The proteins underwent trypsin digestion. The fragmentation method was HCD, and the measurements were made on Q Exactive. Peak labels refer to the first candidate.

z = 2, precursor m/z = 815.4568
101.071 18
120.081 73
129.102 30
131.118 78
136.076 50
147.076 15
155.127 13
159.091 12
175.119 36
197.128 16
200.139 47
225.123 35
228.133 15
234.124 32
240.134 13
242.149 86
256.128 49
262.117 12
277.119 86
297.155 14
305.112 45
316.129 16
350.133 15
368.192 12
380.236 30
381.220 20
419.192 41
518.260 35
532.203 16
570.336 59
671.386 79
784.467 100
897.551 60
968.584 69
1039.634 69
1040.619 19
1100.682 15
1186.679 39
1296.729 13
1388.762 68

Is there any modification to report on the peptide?
No.

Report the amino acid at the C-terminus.
Arginine, written R.

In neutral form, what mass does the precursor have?
1628.899 Da. Working: subtract the proton mass 1.00728 from the m/z, then multiply by 2.

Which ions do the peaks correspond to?
175.119,y1 +R
570.336,y5
671.386,y6 +T
784.467,y7 +L
897.551,y8 +L
968.584,y9 +A
1039.634,y10 +A
1186.679,y11 +F
1388.762,y13 +SD
242.149,b2 +LQ
225.123,b2-NH3
256.128,internal-TGP
350.133,internal-SDF
101.071,imm. Q
120.081,imm. F

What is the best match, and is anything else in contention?
#1 LQSDFAALLTGPLQR (prob. 90%)